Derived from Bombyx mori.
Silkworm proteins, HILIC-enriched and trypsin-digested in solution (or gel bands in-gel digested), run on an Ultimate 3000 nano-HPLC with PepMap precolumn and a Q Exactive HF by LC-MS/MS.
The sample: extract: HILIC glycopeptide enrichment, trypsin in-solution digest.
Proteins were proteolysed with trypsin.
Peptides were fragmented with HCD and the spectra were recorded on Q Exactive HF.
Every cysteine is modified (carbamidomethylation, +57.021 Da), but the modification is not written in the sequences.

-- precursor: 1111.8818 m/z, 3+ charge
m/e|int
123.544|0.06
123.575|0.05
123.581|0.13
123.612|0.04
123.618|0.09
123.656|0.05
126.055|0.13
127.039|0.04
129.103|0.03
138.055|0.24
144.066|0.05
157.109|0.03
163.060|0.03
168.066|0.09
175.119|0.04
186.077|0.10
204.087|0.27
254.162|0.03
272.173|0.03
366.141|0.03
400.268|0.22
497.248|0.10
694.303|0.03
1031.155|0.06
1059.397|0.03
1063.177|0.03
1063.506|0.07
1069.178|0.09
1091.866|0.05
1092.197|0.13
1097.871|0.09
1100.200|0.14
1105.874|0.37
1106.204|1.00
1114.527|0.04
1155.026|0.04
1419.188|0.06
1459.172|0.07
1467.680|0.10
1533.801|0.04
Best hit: RPQDNLRPEGEFEQPEQEEWRPADRPK
Confidence: tentative, 60%
Also possible: something else - tentative, 40%
Matched peaks: 129.10 is y1-H2O, 254.16 is b2, 400.27 is y3, 497.25 is b4, 1105.87 is parent-H2O+++, 1106.20 is parent-NH3+++, 1114.53 is y18++, 1155.03 is b19++, 1419.19 is y23++, 1459.17 is b24-NH3++, 1467.68 is b24++